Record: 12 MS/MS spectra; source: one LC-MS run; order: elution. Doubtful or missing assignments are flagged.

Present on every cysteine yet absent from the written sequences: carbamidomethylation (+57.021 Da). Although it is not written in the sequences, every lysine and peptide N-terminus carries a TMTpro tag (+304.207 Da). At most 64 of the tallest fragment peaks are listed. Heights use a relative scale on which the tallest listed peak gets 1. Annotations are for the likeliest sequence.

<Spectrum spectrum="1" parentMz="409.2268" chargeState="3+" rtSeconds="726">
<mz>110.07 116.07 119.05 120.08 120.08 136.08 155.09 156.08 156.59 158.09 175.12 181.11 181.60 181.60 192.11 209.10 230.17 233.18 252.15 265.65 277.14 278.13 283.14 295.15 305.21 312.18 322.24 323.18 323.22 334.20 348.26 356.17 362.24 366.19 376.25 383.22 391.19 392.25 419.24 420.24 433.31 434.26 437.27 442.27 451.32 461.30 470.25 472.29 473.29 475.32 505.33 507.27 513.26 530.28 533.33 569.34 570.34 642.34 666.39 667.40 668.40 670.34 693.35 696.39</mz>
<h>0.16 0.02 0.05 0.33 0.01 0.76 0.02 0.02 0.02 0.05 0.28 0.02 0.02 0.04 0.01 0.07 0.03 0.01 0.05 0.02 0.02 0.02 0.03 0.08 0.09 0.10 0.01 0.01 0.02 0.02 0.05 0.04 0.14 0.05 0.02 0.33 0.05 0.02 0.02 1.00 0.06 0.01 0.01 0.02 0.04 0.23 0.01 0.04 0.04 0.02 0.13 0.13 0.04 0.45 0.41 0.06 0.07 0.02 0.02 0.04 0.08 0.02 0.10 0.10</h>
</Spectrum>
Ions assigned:
- 110.07: imm. H
- 120.08: imm. F
- 136.08: imm. Y
- 156.59: y2++
- 158.09: y1-NH3
- 175.12: y1
- 181.11: AH-CO internal
- 192.11: y3++
- 209.10: AH internal
- 265.65: y4++
- 295.15: y2-NH3
- 305.21: intact tag
- 312.18: y2
- 356.17: FAH internal
- 366.19: y3-NH3
- 383.22: y3
- 392.25: a1
- 420.24: b1
- 505.33: a2
- 513.26: y4-NH3
- 530.28: y4
- 533.33: b2
- 668.40: a3
- 693.35: y5
- 696.39: b3
Peptide: DIYFAHR
Conf.: very high
Also possible: none in contention
Molecular formula: C51[13C]7H85N13[15N]2O14
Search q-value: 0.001

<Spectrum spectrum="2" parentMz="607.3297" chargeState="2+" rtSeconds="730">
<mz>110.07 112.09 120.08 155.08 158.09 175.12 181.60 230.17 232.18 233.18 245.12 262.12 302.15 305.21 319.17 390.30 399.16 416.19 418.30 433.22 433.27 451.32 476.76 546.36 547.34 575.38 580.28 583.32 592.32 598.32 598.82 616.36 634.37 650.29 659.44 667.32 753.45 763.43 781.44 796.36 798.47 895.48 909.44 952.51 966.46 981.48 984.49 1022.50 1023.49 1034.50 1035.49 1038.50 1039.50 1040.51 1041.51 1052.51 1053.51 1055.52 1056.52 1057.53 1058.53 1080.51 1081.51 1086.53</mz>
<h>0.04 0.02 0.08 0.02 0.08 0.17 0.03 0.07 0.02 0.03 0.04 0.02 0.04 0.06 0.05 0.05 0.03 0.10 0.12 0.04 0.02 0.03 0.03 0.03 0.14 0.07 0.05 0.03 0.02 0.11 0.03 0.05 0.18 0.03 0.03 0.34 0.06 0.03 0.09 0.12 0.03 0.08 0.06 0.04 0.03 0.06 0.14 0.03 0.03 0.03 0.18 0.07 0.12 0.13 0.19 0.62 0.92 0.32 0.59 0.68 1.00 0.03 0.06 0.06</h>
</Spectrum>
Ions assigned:
- 112.09: imm. R-NH3
- 120.08: imm. F
- 158.09: y1-NH3
- 175.12: y1
- 245.12: y2-NH3
- 302.15: y3-NH3
- 305.21: intact tag
- 319.17: y3
- 390.30: a1
- 416.19: y4-NH3
- 418.30: b1
- 433.22: y4
- 547.34: b2
- 580.28: y5
- 598.32: precursor-H2O++
- 598.82: precursor-NH3++
- 616.36: b3-H2O
- 634.37: b3
- 650.29: y6-NH3
- 667.32: y6
- 753.45: a4
- 763.43: b4-H2O
- 781.44: b4
- 796.36: y7
- 895.48: b5
- 952.51: b6
Peptide: LESFNGSR
Conf.: very high
Also possible: none in contention
Molecular formula: C46[13C]7H85N13[15N]2O17
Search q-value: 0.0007

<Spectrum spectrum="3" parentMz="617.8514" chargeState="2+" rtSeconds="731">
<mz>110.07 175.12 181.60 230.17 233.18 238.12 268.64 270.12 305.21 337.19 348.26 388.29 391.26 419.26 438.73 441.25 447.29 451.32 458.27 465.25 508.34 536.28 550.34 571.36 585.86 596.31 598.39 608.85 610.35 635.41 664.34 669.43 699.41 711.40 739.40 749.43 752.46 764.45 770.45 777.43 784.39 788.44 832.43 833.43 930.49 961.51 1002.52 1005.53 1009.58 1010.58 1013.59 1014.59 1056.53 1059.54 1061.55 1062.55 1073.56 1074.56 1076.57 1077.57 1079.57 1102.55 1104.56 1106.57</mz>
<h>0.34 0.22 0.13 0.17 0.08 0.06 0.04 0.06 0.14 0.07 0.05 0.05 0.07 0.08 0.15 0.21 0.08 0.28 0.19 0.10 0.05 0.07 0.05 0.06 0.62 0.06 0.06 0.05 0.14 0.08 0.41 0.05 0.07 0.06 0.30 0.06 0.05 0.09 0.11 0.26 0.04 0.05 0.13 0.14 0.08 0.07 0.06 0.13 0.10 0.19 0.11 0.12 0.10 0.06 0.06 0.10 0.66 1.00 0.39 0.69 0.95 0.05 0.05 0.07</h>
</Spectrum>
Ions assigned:
- 175.12: y1
- 305.21: intact tag
- 441.25: y4-NH3
- 458.27: y4
- 465.25: b1
- 536.28: b2
- 571.36: y5
- 608.85: precursor-H2O++
- 664.34: b3
- 699.41: y6
- 749.43: a4
- 770.45: y7
- 777.43: b4
- 961.51: b6
Peptide: CAQLPSVR
Conf.: very high
Also possible: none in contention
Molecular formula: C46[13C]7H92N14[15N]2O15S
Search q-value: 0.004

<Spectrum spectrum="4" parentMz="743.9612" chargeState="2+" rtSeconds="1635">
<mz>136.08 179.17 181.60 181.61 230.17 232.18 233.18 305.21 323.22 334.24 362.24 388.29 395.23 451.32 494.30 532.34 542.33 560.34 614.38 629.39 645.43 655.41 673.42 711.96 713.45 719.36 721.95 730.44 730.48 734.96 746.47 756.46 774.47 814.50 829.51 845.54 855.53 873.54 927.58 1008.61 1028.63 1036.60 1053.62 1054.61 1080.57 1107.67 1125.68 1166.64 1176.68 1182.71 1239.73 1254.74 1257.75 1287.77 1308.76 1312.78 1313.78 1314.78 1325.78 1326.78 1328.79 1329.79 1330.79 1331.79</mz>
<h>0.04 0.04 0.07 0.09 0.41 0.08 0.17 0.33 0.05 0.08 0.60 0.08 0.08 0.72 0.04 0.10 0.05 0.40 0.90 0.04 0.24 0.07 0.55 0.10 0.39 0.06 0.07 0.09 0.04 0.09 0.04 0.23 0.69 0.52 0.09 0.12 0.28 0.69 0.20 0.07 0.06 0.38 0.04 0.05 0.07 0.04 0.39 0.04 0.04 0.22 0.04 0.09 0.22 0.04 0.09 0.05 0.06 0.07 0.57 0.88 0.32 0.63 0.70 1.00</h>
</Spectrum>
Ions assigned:
- 136.08: imm. Y
- 305.21: intact tag
- 334.24: a1
- 362.24: b1
- 451.32: y1
- 532.34: a3
- 542.33: b3-H2O
- 560.34: b3
- 614.38: y2
- 645.43: a4
- 655.41: b4-H2O
- 673.42: b4
- 713.45: y3
- 734.96: precursor-H2O++
- 746.47: a5
- 756.46: b5-H2O
- 774.47: b5
- 814.50: y4
- 845.54: a6
- 855.53: b6-H2O
- 873.54: b6
- 927.58: y5
- 1008.61: a7
- 1028.63: y6
- 1036.60: b7
- 1107.67: y7-H2O
- 1125.68: y7
Peptide: GPTLTVYK
Conf.: very high
Also possible: none in contention
Molecular formula: C57[13C]14H117N11[15N]4O18
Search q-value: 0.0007

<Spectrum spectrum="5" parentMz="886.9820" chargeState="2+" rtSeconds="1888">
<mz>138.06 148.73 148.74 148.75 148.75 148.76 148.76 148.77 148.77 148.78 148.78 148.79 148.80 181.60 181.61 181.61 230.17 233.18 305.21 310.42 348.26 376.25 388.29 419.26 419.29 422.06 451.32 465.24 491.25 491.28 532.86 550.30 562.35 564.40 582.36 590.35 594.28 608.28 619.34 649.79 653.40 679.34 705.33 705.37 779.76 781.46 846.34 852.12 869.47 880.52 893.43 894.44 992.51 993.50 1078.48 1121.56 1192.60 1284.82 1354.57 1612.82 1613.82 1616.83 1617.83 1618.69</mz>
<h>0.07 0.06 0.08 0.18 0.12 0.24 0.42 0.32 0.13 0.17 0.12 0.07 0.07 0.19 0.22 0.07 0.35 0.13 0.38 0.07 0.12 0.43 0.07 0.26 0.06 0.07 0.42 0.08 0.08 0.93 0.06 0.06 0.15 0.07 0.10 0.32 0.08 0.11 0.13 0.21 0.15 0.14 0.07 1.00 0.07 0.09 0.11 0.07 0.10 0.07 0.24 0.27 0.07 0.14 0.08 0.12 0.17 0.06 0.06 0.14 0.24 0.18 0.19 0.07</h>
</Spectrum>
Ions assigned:
- 305.21: intact tag
- 419.26: b1
- 451.32: y1
- 550.30: b2
- 582.36: y2
- 653.40: y3
- 679.34: b3
- 781.46: y4
- 880.52: y5
- 893.43: b5
- 894.44: b5 isotope
- 992.51: b6
Peptide: NMEVDVQAMK
Conf.: high
Also possible: none in contention
Molecular formula: C63[13C]14H131N15[15N]4O23S2
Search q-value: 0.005

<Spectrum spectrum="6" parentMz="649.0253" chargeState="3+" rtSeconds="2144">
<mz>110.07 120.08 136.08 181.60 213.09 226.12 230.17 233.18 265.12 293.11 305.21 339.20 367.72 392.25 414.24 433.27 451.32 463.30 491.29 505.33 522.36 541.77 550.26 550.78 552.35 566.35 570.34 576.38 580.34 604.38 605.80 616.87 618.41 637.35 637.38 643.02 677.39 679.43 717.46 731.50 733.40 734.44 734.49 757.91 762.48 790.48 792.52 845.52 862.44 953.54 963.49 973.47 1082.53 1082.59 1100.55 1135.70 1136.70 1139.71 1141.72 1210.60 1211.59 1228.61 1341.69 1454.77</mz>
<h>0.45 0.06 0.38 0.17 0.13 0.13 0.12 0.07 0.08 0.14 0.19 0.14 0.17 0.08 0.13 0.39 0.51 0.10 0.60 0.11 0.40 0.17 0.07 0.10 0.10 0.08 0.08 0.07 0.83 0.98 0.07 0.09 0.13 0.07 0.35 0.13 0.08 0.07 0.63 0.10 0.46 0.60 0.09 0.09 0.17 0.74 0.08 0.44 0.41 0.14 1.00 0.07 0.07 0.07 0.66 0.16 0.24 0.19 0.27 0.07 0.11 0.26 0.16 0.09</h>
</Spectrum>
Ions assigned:
- 120.08: imm. F
- 136.08: imm. Y
- 305.21: intact tag
- 367.72: y4++
- 433.27: b1
- 451.32: y1
- 505.33: y2-NH3
- 522.36: y2
- 552.35: a2
- 580.34: b2
- 637.38: y3
- 643.02: precursor-H2O+++
- 677.39: b3
- 734.44: y4
- 762.48: a4
- 790.48: b4
- 953.54: b5
- 1082.59: b6
Peptide: QFPLYEEPDAK
Conf.: very high
Also possible: none in contention
Molecular formula: C78[13C]14H139N15[15N]4O26
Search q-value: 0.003

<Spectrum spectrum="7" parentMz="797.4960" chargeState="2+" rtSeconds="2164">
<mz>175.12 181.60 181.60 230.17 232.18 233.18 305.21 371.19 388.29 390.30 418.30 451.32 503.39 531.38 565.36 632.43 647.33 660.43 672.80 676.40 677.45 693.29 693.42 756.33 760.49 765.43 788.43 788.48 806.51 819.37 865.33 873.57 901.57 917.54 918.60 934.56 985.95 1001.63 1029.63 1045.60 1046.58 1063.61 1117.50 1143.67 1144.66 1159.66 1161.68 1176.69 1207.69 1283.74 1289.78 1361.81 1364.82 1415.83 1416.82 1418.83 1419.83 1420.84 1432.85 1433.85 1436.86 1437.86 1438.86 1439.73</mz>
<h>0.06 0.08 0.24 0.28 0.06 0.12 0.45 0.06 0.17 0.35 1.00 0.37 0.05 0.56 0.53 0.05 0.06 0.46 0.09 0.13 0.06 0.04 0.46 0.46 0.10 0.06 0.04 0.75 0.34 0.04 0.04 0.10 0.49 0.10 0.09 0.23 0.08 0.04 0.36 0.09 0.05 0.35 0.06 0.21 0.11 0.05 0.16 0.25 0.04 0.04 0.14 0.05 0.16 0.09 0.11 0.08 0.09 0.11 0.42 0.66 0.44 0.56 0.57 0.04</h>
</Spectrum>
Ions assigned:
- 305.21: intact tag
- 371.19: IEQ internal
- 390.30: a1
- 418.30: b1
- 451.32: y1
- 503.39: a2
- 531.38: b2
- 565.36: y3
- 632.43: a3
- 660.43: b3
- 676.40: y4-NH3
- 693.42: y4
- 760.49: a4
- 788.48: b4
- 806.51: y5
- 873.57: a5
- 901.57: b5
- 917.54: y6-NH3
- 934.56: y6
- 1001.63: a6
- 1029.63: b6
- 1045.60: y7-H2O
- 1046.58: y7-NH3
- 1063.61: y7
- 1143.67: b8
- 1159.66: y8-NH3
- 1176.69: y8
Peptide: LIEQLQGGK
Conf.: moderate
Also possible: LIEQLGQGK, very low
These differ by one swap of neighbours.

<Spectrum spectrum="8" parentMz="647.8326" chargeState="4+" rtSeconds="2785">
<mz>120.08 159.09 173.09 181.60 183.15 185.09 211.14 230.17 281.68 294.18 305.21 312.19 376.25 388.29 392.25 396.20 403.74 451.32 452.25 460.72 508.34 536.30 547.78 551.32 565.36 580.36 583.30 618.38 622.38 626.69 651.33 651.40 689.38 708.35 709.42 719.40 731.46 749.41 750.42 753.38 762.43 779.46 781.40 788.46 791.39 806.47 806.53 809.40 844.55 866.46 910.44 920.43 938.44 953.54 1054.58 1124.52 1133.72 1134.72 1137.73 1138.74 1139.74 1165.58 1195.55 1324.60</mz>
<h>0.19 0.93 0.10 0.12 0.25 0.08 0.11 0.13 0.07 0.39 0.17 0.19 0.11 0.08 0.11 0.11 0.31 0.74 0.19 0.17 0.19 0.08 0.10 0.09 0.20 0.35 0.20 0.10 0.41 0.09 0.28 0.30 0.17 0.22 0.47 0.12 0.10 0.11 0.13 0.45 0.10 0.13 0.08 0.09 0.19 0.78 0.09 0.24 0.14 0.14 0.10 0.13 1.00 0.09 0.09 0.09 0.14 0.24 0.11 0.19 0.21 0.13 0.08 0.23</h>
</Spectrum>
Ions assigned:
- 120.08: imm. F
- 159.09: imm. W
- 183.15: PI-CO internal
- 185.09: PS internal
- 211.14: PI internal
- 294.18: PIT-H2O internal
- 305.21: intact tag
- 312.19: PIT internal
- 392.25: b1
- 403.74: y6++
- 451.32: y1
- 508.34: y2
- 536.30: b3
- 565.36: y3
- 622.38: y4
- 651.33: b4
- 708.35: b5
- 709.42: y5
- 781.40: a6
- 788.46: y6-H2O
- 791.39: b6-H2O
- 806.47: y6
- 809.40: b6
- 910.44: a7
- 920.43: b7-H2O
- 938.44: b7
- 953.54: y7
- 1054.58: y8
- 1124.52: b8
- 1195.55: b9
- 1324.60: b10
Peptide: SSGDGTEWAEPITFPSGGGK
Conf.: very high
Also possible: none in contention
Molecular formula: C102[13C]14H176N24[15N]4O38
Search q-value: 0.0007

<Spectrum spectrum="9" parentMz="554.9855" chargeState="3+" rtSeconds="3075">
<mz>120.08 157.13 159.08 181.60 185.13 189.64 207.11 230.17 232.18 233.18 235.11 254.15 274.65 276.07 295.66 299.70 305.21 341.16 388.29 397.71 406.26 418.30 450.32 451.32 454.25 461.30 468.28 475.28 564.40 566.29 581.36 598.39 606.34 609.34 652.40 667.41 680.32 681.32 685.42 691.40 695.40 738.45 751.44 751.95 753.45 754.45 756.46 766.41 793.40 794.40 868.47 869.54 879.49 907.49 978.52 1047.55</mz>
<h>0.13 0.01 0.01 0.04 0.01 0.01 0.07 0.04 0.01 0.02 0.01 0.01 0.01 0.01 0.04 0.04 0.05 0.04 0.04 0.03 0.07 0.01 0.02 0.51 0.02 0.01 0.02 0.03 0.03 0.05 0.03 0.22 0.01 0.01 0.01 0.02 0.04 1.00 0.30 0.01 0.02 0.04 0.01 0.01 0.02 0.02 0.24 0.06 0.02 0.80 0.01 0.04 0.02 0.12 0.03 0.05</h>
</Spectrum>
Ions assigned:
- 120.08: imm. F
- 157.13: LA-CO internal
- 159.08: AS internal
- 185.13: LA internal
- 207.11: SF-CO internal
- 235.11: SF internal
- 276.07: CD internal
- 299.70: y2++
- 305.21: intact tag
- 406.26: b1
- 451.32: y1
- 566.29: b2
- 581.36: y2-NH3
- 598.39: y2
- 667.41: y3-H2O
- 681.32: b3
- 685.42: y3
- 738.45: y4-H2O
- 756.46: y4
- 766.41: a4
- 794.40: b4
- 869.54: y5
- 879.49: a5
- 907.49: b5
- 978.52: b6
- 1047.55: b7-H2O
Peptide: TCDLLASFK
Conf.: very high
Also possible: none in contention
Molecular formula: C62[13C]14H125N13[15N]4O21S
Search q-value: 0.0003

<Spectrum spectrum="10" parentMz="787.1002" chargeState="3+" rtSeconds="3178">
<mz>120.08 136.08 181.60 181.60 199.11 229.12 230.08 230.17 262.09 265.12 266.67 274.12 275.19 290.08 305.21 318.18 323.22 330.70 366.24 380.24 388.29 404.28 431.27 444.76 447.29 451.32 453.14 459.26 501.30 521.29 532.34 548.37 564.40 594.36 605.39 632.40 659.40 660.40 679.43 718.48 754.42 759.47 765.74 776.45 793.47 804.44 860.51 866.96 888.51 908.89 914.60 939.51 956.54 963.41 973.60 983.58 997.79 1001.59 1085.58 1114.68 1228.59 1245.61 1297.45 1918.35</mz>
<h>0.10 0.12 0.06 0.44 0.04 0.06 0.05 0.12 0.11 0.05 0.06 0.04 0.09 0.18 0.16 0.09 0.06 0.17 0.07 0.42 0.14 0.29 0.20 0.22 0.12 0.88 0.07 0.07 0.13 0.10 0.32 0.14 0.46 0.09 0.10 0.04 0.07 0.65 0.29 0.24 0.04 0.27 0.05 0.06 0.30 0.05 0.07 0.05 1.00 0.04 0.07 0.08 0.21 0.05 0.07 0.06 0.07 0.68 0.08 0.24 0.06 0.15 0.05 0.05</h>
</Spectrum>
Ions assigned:
- 136.08: imm. Y
- 229.12: VE internal
- 230.08: ND internal
- 262.09: CE-CO internal
- 274.12: IC internal
- 290.08: CE internal
- 305.21: intact tag
- 404.28: b1
- 451.32: y1
- 453.14: CEY internal
- 532.34: b2
- 564.40: y2
- 632.40: a3
- 660.40: b3
- 679.43: y3
- 759.47: b4
- 776.45: y4-NH3
- 793.47: y4
- 860.51: a5
- 888.51: b5
- 939.51: y5-NH3
- 956.54: y5
- 973.60: a6
- 983.58: b6-H2O
- 1001.59: b6
- 1085.58: y6
- 1114.68: b7
- 1228.59: y7-NH3
- 1245.61: y7
Peptide: VQQVELICEYNDLK
Conf.: very high
Also possible: none in contention
Molecular formula: C92[13C]14H173N21[15N]4O32S
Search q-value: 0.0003

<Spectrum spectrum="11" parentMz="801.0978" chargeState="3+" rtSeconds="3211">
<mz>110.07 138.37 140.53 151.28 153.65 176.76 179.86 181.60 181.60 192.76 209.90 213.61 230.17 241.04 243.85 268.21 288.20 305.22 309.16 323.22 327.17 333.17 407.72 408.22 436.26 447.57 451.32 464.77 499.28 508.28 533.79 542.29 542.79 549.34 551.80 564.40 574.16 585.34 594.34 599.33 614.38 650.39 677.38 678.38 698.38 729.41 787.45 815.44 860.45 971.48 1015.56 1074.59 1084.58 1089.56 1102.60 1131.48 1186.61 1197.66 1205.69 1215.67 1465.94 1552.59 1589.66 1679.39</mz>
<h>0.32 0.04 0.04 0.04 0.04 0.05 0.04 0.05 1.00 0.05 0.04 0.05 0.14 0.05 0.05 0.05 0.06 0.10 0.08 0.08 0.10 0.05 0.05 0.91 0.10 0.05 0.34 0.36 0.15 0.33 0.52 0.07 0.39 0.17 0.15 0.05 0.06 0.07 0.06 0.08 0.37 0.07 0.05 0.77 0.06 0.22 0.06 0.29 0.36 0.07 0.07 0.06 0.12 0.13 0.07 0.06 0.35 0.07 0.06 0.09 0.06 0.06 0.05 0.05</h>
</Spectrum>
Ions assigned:
- 110.07: imm. H
- 305.22: intact tag
- 309.16: PTQ-H2O internal
- 327.17: PTQ internal
- 408.22: b4++
- 436.26: b1
- 451.32: y1
- 464.77: b5++
- 499.28: b6-H2O++
- 508.28: b6++
- 542.79: b7-H2O++
- 549.34: b2
- 551.80: b7++
- 599.33: b8-H2O++
- 614.38: y2
- 650.39: a3
- 678.38: b3
- 698.38: b10-H2O++
- 729.41: y3
- 787.45: a4
- 815.44: b4
- 860.45: y4
- 971.48: y5-NH3
- 1015.56: b6
- 1074.59: a7
- 1084.58: b7-H2O
- 1089.56: y6
- 1102.60: b7
- 1186.61: y7
- 1197.66: b8-H2O
- 1215.67: b8
Peptide: MLEHLSSLPTQMDYK
Conf.: very high
Also possible: none in contention
Molecular formula: C94[13C]14H175N21[15N]4O31S2
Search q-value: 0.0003

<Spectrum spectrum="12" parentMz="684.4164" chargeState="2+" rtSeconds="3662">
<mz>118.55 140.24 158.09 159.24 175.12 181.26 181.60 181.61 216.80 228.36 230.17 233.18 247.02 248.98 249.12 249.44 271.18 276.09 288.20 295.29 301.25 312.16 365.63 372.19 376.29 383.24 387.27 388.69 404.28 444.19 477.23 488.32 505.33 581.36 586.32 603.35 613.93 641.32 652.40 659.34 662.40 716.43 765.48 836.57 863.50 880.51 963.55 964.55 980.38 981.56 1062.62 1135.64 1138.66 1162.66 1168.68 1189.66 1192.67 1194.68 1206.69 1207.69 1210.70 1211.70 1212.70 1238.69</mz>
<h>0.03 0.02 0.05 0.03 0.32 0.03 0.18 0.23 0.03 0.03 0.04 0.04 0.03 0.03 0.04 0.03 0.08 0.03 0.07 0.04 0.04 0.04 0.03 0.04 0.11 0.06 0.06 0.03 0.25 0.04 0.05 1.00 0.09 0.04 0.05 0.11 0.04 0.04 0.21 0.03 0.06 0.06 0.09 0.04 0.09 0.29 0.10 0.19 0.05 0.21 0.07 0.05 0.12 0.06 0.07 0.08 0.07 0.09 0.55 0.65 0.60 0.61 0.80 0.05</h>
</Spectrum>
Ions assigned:
- 158.09: y1-NH3
- 175.12: y1
- 271.18: y2-NH3
- 288.20: y2
- 376.29: a1
- 387.27: y3
- 404.28: b1
- 477.23: TFID internal
- 488.32: y4
- 505.33: b2
- 586.32: y5-NH3
- 603.35: y5
- 652.40: b3
- 716.43: y6
- 765.48: b4
- 863.50: y7
- 880.51: b5
- 963.55: b6-H2O
- 964.55: y8
- 981.56: b6
- 1062.62: b7-H2O
Peptide: VTFIDTVLR
Conf.: very high
Also possible: none in contention
Molecular formula: C57[13C]7H107N13[15N]2O17
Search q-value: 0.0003

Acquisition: Species: Mus musculus. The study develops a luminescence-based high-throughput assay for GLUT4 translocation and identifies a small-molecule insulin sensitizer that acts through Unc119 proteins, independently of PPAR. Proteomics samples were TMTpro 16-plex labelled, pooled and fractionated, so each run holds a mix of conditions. Sample details: multiplex: pooled TMTpro-16plex channels of mixed experimental conditions. Proteolysis: trypsin. Spectra were recorded on Orbitrap Eclipse using HCD fragmentation.